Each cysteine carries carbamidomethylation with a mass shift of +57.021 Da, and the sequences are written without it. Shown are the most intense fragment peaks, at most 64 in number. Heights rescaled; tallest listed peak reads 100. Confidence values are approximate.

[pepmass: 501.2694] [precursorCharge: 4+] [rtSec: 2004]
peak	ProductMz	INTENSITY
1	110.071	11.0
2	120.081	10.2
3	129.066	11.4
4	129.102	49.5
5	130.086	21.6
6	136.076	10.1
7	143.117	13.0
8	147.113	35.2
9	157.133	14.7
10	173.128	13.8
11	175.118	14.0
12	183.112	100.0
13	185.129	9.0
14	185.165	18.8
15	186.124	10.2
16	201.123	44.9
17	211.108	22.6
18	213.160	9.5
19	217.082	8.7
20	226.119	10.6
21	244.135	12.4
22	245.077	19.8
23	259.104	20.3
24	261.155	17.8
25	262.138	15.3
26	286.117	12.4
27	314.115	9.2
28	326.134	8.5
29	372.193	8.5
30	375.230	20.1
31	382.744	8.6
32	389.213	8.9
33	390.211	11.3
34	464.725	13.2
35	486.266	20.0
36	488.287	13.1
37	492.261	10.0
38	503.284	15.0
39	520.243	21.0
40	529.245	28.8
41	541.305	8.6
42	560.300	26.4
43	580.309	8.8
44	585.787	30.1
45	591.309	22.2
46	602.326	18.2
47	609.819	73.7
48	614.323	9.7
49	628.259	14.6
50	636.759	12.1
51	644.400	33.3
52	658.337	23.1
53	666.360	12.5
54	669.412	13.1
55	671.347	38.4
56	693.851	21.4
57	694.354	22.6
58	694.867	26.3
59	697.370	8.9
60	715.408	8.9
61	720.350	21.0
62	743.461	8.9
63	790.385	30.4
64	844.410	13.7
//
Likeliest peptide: SRIEQGIVDRSETGVLDK - fairly confident, 90%
Modified residues: none
Mass error: -0.3 ppm
Cleavages seen: 6 of 17
Observed mass: 2001.048 Da
Fragment matches: y1-18 at 129.102, y1-17 at 130.086, y1 at 147.113, y2 at 262.138, b4 at 486.266, y11(2+) at 609.819, b5 at 614.323, y12(2+) at 666.360, b6 at 671.347, y13(2+) at 694.867

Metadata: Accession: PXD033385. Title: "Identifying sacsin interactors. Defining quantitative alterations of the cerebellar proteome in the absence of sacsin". Organisms in this study: Homo sapiens and Mus musculus. Conditions of this sample: strain: C57BL/6; material: cerebellum; genotype: wild type; extract: whole tissue lysate (8 M urea); method: Orbitrap Exploris 480. Digestion was done with trypsin. Fragmentation mode: HCD.